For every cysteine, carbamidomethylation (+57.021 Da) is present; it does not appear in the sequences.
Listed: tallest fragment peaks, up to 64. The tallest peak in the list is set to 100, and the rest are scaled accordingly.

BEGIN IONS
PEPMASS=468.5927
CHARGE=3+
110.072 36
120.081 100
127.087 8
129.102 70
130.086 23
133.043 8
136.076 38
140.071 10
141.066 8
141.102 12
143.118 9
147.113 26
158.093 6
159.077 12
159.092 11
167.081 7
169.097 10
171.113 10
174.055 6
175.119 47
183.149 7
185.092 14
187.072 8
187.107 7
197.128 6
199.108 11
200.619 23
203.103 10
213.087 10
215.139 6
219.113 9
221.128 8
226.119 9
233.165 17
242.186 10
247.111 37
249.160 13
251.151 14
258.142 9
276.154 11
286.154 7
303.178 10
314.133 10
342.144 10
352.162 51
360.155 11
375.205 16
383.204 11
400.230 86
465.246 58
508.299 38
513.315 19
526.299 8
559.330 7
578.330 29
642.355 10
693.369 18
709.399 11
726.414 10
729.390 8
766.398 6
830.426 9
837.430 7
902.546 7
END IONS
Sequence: DVHIIPSELPQR
Confidence: confident, 99%
Modifications: none | Calculated monoisotopic mass: 1402.7569 Da | Mass error: -0.4 ppm | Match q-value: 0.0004 | Measured neutral mass: 1402.756 Da | Order taken from the database: D1-H3
Peak assignments: 400.23 y3, 465.25 b4, 352.16 b3, 175.12 y1, 110.07 Imm-H, 578.33 b5, 200.62 y3++, 513.32 y4, 383.20 y3-NH3, 314.13 internal PSE, 303.18 y2, 642.36 y5, 729.39 y6, 286.15 y2-NH3, 187.11 a2, 158.09 y1-NH3

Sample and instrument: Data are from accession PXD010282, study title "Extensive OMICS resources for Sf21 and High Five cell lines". Organisms in this study: Spodoptera frugiperda and Trichoplusia ni. Sample details: strain: Sf21; material: cells; extract: tryptic peptides, high pH reversed-phase prefractionated; method: MaxQuant Andromeda peak list, HCD FTMS. Digestion: trypsin. Processing: isotope clusters collapsed and converted to charge 1; other peaks left as measured.